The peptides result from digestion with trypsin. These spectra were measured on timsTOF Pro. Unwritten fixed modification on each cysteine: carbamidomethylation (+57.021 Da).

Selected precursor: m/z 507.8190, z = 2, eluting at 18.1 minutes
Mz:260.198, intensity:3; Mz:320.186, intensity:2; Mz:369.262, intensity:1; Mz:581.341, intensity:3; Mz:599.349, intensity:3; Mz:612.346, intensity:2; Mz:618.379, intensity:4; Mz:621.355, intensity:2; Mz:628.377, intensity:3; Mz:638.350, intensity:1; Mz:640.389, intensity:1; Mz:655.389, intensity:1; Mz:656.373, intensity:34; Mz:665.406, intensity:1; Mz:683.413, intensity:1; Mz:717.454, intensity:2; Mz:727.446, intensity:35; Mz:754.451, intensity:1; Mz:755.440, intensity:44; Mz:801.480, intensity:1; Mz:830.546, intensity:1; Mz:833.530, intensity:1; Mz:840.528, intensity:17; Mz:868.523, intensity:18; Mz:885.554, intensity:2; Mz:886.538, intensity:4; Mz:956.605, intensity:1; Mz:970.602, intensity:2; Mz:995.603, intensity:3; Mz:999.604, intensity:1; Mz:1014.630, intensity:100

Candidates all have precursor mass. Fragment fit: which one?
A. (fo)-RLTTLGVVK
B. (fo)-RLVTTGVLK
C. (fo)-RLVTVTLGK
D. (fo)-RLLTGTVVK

B, sequence (fo)-RLVTTGVLK. Matched b and y fragment ions: 3 for A, 8 for B, 4 for C and 3 for D.

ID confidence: strong
Labelled peaks: precursor = 1014.63; b7 = 755.44; a7 = 727.45; b6 = 656.37; b8 = 868.52; a8 = 840.53; y6 = 618.38; a6 = 628.38; y2 = 260.20; b5-H2O = 581.34; b5 = 599.35; y7 = 717.45; a3 = 369.26; b6-H2O = 638.35; y8 = 830.55